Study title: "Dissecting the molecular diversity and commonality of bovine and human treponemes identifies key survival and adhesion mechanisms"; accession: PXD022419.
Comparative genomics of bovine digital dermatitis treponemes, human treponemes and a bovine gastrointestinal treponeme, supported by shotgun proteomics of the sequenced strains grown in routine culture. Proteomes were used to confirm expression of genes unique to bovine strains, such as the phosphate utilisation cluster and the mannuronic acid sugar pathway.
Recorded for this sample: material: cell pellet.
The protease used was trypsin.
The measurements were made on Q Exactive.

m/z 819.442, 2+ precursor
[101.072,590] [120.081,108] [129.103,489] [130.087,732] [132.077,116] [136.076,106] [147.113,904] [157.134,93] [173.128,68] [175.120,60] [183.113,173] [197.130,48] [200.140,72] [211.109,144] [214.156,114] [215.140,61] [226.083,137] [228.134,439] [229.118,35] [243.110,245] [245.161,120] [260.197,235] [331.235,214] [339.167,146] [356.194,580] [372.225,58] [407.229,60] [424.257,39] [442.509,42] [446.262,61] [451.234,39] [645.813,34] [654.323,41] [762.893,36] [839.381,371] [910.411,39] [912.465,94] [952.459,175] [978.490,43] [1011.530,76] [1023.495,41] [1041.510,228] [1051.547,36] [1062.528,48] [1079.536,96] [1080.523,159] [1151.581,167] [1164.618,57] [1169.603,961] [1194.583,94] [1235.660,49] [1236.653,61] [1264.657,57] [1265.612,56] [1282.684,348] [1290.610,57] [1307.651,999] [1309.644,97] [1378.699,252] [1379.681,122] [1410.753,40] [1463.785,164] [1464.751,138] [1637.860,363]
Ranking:
  LNQIGTVTETIDAIK + a sodium ion in place of a proton (+21.982 Da) (site open) | fairly high
Protein: Enolase (eno, A0AAE6M6D2); Position in protein: 342-356
Annotated peaks: b12 = 1307.651; y11 = 1169.603; y1 = 147.113; y1-NH3 = 130.087; Imm-Q = 101.072; b3 = 356.194; y1-H2O = 129.103; b2 = 228.134; y12 = 1282.684; b13 = 1378.699; internal-NQ = 243.110; y2 = 260.197; y3 = 331.235; y11-H2O = 1151.581; b3-NH3 = 339.167; b2-NH3 = 211.109; b10 = 1079.536; y8 = 912.465; y9 = 1011.530; a2 = 200.140; y4 = 446.262; internal-TI = 215.140; b12-NH3 = 1290.610; internal-TI-H2O = 197.130; b9 = 978.490; y13 = 1410.753; a10 = 1051.547; y14²⁺ = 762.893; internal-ID = 229.118